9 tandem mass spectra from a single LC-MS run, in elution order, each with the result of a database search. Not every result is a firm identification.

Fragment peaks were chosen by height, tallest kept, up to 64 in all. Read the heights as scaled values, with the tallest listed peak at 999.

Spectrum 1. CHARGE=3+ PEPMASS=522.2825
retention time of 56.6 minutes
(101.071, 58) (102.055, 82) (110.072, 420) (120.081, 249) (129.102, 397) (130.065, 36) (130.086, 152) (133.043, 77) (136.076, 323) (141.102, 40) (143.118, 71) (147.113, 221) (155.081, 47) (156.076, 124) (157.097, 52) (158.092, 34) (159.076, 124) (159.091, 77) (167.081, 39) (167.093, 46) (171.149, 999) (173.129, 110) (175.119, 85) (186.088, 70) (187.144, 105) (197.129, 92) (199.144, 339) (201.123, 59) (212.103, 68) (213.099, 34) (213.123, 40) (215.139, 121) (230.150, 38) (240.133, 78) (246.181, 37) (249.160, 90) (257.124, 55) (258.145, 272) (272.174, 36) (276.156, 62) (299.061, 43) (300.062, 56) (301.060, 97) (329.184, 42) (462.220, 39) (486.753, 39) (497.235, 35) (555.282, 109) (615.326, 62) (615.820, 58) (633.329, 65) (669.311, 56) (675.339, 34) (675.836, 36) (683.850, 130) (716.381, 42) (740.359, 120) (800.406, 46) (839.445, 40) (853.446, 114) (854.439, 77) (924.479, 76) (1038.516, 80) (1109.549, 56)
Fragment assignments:
mz,ion
110.072,imm. H
129.102,int(GV-28)
136.076,imm. Y
156.076,y1
157.097,int(GV)
158.092,int(AN-28)
159.076,int(TG)
171.149,a2
173.129,int(VT-28)
186.088,int(AN)
199.144,b2
201.123,int(VT)
240.133,int(VTG-18)
257.124,int(ANA)
258.145,int(VTG)
329.184,int(TGVA)
555.282,y9^2
633.329,y11^2
669.311,y4
675.339,y12-17^2
675.836,y12-17^2+i
683.850,y12^2
740.359,y5
853.446,y6
924.479,y7
1038.516,y8
1109.549,y9
Match: VVTGVANALAH(+57.02)RYH
Probability correct: 0.65
Close rivals: VVTGVANALAHRYH(+57.02), 0.10
The doubt is over which residue is modified.
Observed mass: 1563.826 Da

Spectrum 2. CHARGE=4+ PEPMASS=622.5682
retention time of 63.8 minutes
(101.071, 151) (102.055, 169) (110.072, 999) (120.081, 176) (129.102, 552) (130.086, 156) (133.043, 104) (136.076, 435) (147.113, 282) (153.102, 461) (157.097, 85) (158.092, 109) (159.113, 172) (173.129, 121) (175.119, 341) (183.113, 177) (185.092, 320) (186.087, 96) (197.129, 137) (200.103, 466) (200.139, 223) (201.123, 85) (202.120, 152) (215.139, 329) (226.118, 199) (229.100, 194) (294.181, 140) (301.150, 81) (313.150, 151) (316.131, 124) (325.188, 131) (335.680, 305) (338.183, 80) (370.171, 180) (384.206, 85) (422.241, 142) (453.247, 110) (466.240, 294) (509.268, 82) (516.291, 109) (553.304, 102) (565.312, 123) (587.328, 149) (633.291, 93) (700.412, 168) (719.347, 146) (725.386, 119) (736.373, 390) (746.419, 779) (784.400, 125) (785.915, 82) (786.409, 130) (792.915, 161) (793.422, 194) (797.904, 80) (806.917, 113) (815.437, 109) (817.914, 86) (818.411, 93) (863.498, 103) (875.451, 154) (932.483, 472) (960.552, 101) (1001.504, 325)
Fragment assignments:
mz,ion
101.071,imm. Q
102.055,a1
110.072,imm. H
133.043,imm. C(cam)
136.076,imm. Y
158.092,y1-17
175.119,y1
215.139,a2
338.183,y2
466.240,y3
565.312,y4
719.347,y6-17
725.386,b12^2
736.373,y6
797.904,b13-18^2
806.917,b13^2
875.451,b14^2
1001.504,b17-18^2
Match: ELANELRRPPLC(+57.02)YHNGVQYR with an M+2 precursor
Probability correct: 0.90
Protein match: Thrombospondin-1 (THBS1, P07996) | Observed mass: 2486.244 Da (M+2 peak)

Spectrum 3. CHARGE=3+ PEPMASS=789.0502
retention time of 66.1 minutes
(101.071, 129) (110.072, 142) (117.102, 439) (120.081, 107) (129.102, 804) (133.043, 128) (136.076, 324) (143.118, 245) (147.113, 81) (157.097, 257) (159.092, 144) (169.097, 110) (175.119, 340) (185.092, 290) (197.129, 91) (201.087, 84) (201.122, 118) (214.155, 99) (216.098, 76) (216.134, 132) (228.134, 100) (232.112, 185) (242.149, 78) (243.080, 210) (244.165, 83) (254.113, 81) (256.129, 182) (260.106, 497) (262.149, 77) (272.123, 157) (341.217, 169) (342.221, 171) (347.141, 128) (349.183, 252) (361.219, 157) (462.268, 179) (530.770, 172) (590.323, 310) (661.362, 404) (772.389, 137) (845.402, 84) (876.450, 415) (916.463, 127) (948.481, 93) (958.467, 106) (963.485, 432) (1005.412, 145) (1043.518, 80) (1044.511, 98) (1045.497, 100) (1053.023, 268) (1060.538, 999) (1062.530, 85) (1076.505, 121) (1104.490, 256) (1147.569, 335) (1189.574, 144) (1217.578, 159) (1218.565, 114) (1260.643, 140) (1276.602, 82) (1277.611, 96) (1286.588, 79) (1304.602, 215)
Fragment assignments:
mz,ion
101.071,imm. Q
129.102,int(GV-28)
133.043,imm. C(cam)
157.097,int(GV)
159.092,imm. W
175.119,y1
185.092,int(SP)
201.122,int(LS)
214.155,int(QL-28)
216.098,int(SQ)
232.112,a2
242.149,int(QL)
260.106,b2
262.149,y2
272.123,int(DGV)
347.141,b3
349.183,y3
462.268,y4
530.770,y10^2
590.323,y5
661.362,y6
772.389,y7-17
876.450,y8
916.463,y18^2
963.485,y9
1005.412,b9
1043.518,y10-17
1044.511,y20-17^2
1053.023,y20^2
1060.538,y10
1104.490,b10
1147.569,y11
1189.574,a11
1217.578,b11
1260.643,y12
1276.602,a12
1277.611,a12+i
1286.588,b12-18
1304.602,b12
Match: VC(+57.02)SWSGRDGVLSPSSQAQLSSR with an M+1 precursor
Probability correct: 0.99
Protein match: Ubiquitin-conjugating enzyme E2 variant 3 (Uevld, Q3U1V6) | Observed mass: 2364.129 Da (M+1 peak)

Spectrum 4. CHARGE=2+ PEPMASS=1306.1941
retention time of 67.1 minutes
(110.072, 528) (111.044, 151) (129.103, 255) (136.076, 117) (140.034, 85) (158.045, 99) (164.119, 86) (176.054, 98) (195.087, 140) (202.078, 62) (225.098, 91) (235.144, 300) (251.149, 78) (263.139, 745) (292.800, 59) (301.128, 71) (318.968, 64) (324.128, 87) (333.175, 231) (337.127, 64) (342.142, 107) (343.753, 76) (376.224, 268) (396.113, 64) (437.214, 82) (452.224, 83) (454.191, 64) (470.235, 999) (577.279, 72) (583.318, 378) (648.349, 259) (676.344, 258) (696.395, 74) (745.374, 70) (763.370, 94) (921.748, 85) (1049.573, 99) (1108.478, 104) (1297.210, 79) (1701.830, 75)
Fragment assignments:
mz,ion
110.072,imm. H
129.103,y1-18
136.076,imm. Y
195.087,int(HG)
225.098,int(HS)
235.144,a2
251.149,int(IH)
263.139,b2
301.128,int(YH)
324.128,int(HGE)
333.175,y3
376.224,b3
437.214,int(IHGE)
452.224,y4-18
470.235,y4
577.279,int(YIYH)
583.318,y5
648.349,a5
676.344,b5
696.395,y6
745.374,b6-18
763.370,b6
1049.573,y9
Match: VYIYHSSSGGLLRQPQQIIHGEK with an M+1 precursor
Probability correct: 0.90
Protein match: Integrin alpha-3 (Itga3, Q62470) | Observed mass: 2610.374 Da (M+1 peak)

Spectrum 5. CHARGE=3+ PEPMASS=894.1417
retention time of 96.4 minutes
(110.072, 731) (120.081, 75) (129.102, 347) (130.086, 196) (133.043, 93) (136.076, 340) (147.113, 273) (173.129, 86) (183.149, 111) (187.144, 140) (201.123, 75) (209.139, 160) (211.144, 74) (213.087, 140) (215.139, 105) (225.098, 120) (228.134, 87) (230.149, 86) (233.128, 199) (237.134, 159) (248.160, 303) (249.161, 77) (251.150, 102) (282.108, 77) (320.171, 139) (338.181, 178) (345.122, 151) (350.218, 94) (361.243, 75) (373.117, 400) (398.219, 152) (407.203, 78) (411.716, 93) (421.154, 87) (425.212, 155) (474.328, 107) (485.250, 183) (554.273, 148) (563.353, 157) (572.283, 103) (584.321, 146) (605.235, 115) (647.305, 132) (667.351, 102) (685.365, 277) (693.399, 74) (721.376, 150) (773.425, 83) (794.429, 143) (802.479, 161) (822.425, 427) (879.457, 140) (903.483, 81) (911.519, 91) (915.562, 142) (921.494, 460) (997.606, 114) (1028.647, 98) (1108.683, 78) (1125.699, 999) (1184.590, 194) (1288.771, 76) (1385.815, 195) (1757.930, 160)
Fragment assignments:
mz,ion
110.072,imm. H
120.081,imm. F
129.102,y1-18
130.086,y1-17
133.043,imm. C(cam)
136.076,imm. Y
147.113,y1
173.129,a2
183.149,int(PL-28)
187.144,int(LT-28)
201.123,b2
209.139,int(HV-28)
211.144,int(PL)
213.087,int(PD)
215.139,int(LT)
225.098,int(HS)
230.149,y2-18
237.134,int(HV)
248.160,y2
251.150,int(LH)
320.171,b3-18
338.181,b3
350.218,int(LHV)
361.243,y3
373.117,int(PDC(+57.02))
398.219,int(FLH)
407.203,b4-18
411.716,b7^2
421.154,int(C(+57.02)PY)
425.212,b4
474.328,y4
485.250,int(HSFL)
554.273,b5-18
563.353,y10^2
572.283,b5
647.305,b11^2
667.351,b6-18
685.365,b6
773.425,y13^2
794.429,a7
802.479,y7
822.425,b7
879.457,y15^2
903.483,b8-18
915.562,y8
921.494,b8
1028.647,y9
1125.699,y10
1288.771,y11
1385.815,y12
1757.930,y15
Match: VTHSFLHVPDC(+57.02)PYPLLGRDLLTK with an M+2 precursor
Probability correct: 0.99
Observed mass: 2679.403 Da (M+2 peak)

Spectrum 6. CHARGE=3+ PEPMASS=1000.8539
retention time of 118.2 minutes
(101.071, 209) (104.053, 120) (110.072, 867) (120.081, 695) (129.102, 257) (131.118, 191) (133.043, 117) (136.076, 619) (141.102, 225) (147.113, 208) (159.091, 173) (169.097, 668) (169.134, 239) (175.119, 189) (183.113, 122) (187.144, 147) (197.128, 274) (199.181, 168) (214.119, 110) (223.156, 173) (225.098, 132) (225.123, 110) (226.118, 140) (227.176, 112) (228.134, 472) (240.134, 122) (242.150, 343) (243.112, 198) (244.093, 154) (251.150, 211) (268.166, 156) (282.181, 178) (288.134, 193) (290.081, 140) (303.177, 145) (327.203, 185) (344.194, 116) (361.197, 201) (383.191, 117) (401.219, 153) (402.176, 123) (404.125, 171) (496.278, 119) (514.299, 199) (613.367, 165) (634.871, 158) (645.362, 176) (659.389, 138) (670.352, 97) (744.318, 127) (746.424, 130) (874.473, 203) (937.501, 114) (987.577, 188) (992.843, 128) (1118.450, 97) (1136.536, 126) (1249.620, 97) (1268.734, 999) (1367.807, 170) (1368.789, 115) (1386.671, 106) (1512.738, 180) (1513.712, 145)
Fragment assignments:
mz,ion
101.071,imm. Q
104.053,imm. M
120.081,imm. F
129.102,y1-18
133.043,imm. C(cam)
147.113,y1
225.123,b2-17
242.150,b2
268.166,int(VPA)
282.181,int(PAI)
344.194,int(PVF)
401.219,int(PVFG)
402.176,b3
404.125,int(C(+57.02)EN)
514.299,int(PVFGI)
613.367,int(PVFGIV)
634.871,y12^2
645.362,y6
746.424,y7
874.473,y8
987.577,y9
1118.450,b9
1268.734,y12
1367.807,y13
Match: LQC(+57.02)ENVQDMPVFGIVPAIIQTPSRGTK with an M+2 precursor
Probability correct: 0.90
Protein match: Disintegrin and metalloproteinase domain-containing protein 9 (Adam9, Q61072) | Observed mass: 2999.540 Da (M+2 peak)

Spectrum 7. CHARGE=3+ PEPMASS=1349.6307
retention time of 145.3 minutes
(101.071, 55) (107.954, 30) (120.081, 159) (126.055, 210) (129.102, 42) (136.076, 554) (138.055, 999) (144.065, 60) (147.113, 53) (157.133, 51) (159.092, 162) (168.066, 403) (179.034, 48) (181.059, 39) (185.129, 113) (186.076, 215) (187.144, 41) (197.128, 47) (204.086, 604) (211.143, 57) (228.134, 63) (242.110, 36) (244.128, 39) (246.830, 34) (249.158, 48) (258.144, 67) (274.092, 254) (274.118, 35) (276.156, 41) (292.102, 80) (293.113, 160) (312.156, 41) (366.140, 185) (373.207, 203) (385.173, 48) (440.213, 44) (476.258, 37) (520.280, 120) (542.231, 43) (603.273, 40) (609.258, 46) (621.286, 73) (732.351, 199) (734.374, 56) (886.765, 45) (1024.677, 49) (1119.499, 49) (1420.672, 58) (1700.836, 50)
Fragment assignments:
mz,ion
120.081,imm. F
129.102,y1-18
136.076,imm. Y
147.113,y1
157.133,a2
159.092,imm. W
185.129,b2
258.144,y2-18
276.156,y2
373.207,y3
520.280,y4
603.273,b6-18
621.286,b6
732.351,y6
734.374,b7
1119.499,y9
1420.672,y12
Match: ALYESGILDC(+57.02)ATYIAGLSGSTWYMSTLYSHPDFPEK with an M+3 precursor
Probability correct: 0.85
Protein match: Cytosolic phospholipase A2 (Pla2g4a, P47713) | Observed mass: 4045.870 Da (M+3 peak)

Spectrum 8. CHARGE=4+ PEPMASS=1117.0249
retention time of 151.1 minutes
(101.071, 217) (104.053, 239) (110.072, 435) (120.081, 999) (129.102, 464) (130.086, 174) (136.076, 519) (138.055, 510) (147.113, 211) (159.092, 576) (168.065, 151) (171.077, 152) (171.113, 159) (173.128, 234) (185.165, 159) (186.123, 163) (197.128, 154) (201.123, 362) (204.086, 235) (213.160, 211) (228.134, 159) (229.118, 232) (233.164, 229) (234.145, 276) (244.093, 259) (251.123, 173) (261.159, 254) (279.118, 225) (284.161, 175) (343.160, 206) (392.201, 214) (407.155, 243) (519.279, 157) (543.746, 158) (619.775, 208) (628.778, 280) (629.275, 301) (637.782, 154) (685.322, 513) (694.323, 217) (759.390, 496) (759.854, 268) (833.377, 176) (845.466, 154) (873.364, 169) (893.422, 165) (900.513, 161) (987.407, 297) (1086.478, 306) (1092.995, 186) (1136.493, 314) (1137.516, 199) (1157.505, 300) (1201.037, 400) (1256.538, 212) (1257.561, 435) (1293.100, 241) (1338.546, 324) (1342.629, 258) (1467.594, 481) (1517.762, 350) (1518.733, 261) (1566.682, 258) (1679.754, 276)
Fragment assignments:
mz,ion
101.071,imm. Q
104.053,imm. M
110.072,imm. H
120.081,imm. F
129.102,y1-18
130.086,y1-17
136.076,imm. Y
147.113,y1
159.092,imm. W
171.113,int(VA)
173.128,int(VT-28)
185.165,int(LV-28)
201.123,int(VT)
213.160,int(LV)
228.134,int(QV)
229.118,int(VE)
233.164,int(FL-28)
234.145,y2
244.093,int(EN)
261.159,int(FL)
343.160,int(ENV)
392.201,int(IMF)
407.155,int(YDQ)
543.746,b8^2
628.778,b10-18^2
629.275,b10-17^2
637.782,b10^2
685.322,b11-18^2
694.323,b11^2
759.854,b12^2
833.377,b13^2
873.364,b6
893.422,y7
987.407,b7
1086.478,b8
1092.995,y18^2
1136.493,y9
1157.505,y19^2
1201.037,y20^2
1256.538,b10-18
1257.561,y21^2
1293.100,y22^2
1338.546,y11
1342.629,b22^2
1467.594,y12
1566.682,y13
1679.754,y14
Match: WIHC(+57.02)FENVTSIMFLVALSEYDQVLVESDNENRMEESK with an M+3 precursor
Probability correct: 0.99
Observed mass: 4464.070 Da (M+3 peak)

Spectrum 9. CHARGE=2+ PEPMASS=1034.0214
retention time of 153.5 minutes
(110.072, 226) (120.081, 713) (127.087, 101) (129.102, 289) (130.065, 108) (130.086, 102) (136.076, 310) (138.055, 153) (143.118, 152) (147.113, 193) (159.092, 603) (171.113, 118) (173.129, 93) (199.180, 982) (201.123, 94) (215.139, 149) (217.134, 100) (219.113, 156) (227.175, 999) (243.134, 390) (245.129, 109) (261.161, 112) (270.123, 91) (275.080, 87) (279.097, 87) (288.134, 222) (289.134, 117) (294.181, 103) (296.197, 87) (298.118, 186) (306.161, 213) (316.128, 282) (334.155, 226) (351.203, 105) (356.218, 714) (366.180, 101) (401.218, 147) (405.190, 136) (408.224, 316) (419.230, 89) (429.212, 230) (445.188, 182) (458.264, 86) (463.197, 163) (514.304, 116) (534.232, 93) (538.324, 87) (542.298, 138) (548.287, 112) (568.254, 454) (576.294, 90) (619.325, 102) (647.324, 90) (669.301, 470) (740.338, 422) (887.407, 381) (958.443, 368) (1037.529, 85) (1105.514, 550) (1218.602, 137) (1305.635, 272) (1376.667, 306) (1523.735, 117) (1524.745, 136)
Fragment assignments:
mz,ion
120.081,imm. F
129.102,y1-18
130.086,y1-17
147.113,y1
159.092,imm. W
173.129,int(SI-28)
199.180,a2
201.123,int(SI)
215.139,int(LE-28)
219.113,int(FA)
227.175,b2
243.134,int(LE)
261.161,int(IF)
275.080,int(C(+57.02)GG)
288.134,int(EW-28)
294.181,y2
298.118,int(EW-18)
306.161,int(WF-28)
316.128,int(EW)
334.155,int(WF)
351.203,y3
356.218,b3
366.180,int(FAF)
405.190,int(WFA)
408.224,y4
419.230,int(FASI)
429.212,int(LEW)
445.188,int(EWF-18)
463.197,int(EWF)
514.304,a4
534.232,int(EWFA)
542.298,b4
568.254,y5
669.301,y6
740.338,y7
887.407,y8
958.443,y9
1105.514,y10
1218.602,y11
1305.635,y12
1376.667,y13
1523.735,y14
1524.745,y14+i
Match: ILEWFASIFAFATC(+57.02)GGFK with an M+2 precursor
Probability correct: 0.99
Protein match: Synaptophysin-like protein 1 (Sypl1, O09117) | Observed mass: 2066.028 Da (M+2 peak)

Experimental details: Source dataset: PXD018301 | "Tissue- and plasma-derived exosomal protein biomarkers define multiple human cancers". Species listed for the study: Homo sapiens and Mus musculus. Digested with trypsin. Fragmentation mode: HCD.